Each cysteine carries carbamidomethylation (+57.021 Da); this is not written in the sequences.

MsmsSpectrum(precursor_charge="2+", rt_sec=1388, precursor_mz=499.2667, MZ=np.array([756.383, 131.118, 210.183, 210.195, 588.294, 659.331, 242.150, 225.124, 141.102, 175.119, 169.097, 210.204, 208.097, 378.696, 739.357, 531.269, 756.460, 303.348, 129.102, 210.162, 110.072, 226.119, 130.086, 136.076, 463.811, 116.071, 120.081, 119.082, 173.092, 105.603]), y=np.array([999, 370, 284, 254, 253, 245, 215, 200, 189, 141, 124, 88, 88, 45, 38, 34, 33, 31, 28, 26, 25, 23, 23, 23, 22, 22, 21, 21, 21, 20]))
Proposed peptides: {"LQPAGPCVR": "99%"}
Calculated mass: 996.5175 Da
Matched intensity: 64%
Cleavages seen: 5 of 8
Neutral mass: 996.519 Da
Residues the ladder does not order: L1-Q2, P6-V8
Peak identities: int(PA-CO) = 141.102, int(PA) = 169.097, y1+ = 175.119, b2-NH3+ = 225.124, int(QP) = 226.119, b2+ = 242.150, y7++ = 378.696, y4+ = 531.269, y5+ = 588.294, y6+ = 659.331, y7-NH3+ = 739.357, y7+ = 756.383

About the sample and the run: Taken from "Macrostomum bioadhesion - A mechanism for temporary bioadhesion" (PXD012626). The sample under study is from Macrostomum lignano. Conditions of this sample: strain: DV1; material: tail tissue; extract: deglycosylated. Proteins were proteolysed with trypsin. Mass spectrometer Q Exactive, fragmentation HCD.